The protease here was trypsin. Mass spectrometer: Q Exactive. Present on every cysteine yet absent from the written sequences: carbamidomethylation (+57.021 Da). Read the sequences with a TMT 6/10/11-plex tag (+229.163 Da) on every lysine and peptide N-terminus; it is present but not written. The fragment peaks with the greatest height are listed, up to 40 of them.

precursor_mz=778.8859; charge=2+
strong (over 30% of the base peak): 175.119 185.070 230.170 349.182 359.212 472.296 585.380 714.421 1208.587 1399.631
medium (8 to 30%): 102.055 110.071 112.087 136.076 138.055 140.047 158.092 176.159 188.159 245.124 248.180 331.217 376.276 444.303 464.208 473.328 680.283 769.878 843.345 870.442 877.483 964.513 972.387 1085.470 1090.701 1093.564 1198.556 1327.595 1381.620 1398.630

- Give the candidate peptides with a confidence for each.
  1. ELLEYSEDSSR 99%

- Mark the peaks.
  175.119: y1 +R
349.182: y3 +SS
464.208: y4 +D
680.283: y6 +SE
843.345: y7 +Y
972.387: y8 +E
1085.470: y9 +L
1198.556: y10 +L
359.212: b1 +E
472.296: b2 +L
585.380: b3 +L
714.421: b4 +E
877.483: b5 +Y
964.513: b6 +S
1093.564: b7 +E
1208.587: b8 +D
158.092: y1-NH3
245.124: y2-NH3
331.217: a1
444.303: a2
769.878: prec-H2O(2+)
102.055: imm E
112.087: imm R-NH3
136.076: imm Y
230.170: cleaved tag

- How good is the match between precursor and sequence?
  The theoretical value, m/z 778.8857, yields a relative error of +0.2 ppm.

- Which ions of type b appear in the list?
  b1, b2, b3, b4, b5, b6, b7 and b8.

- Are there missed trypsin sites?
  No.